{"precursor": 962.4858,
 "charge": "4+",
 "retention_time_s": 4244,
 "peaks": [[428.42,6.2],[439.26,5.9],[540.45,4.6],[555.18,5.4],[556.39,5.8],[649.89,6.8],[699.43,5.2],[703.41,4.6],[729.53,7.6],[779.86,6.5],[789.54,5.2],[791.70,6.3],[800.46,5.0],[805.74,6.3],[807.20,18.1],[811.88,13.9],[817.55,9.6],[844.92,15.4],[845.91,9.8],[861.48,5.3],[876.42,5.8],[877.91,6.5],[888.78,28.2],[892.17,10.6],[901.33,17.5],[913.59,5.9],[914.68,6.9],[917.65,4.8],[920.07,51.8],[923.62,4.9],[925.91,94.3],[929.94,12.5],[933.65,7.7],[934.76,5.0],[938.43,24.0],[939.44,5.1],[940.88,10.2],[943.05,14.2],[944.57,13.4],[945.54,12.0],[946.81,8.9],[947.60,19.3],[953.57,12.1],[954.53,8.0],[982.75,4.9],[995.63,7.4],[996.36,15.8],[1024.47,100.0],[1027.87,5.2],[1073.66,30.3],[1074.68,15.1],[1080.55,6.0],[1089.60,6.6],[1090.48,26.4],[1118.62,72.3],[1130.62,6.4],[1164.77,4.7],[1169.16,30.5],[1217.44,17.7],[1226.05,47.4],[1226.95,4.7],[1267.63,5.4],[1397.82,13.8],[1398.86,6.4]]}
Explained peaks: 944.57 -> y9, 888.78 -> y18^2, 938.43 -> y19^2, 995.63 -> y20^2, 1024.47 -> y21^2, 1089.60 -> y22^2, 1226.05 -> y25^2, 817.55 -> y25^3, 925.91 -> y29^3, 1073.66 -> b10, 649.89 -> b13^2, 1397.82 -> b14, 699.43 -> b14^2, 807.20 -> b16^2, 901.33 -> b18^2, 1074.68 -> b10 iso1, 1398.86 -> b14 iso1
Candidate: TGSVDWKGEIPGAVNTGMGDVSPAVAHGIVVMDAVANPK (90%)
Formula: C167H268N46O54S2
Calculated monoisotopic mass: 3845.9080 Da
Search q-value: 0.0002
Protein: TetH (tetH, A4ZV25)
Protein positions: 318-356
Precursor neutral mass: 3845.914 Da
Order not shown by the fragments: T1-I10, P11-A13, N15-T16, S22-V30, V31-K39

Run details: Organism(s): Acidithiobacillus caldus. The sample: strain: DSM 8584; genome: GCF_000175575.2; setting: axenic continuous culture, 38 °C; medium: Mackintosh basal salt medium with 5 mM potassium tetrathionate, pH 2.0. The sample was digested using trypsin. The instrument was LTQ Orbitrap Elite, and the fragmentation method was CID. Fragment m/z values are accurate only to about 0.5.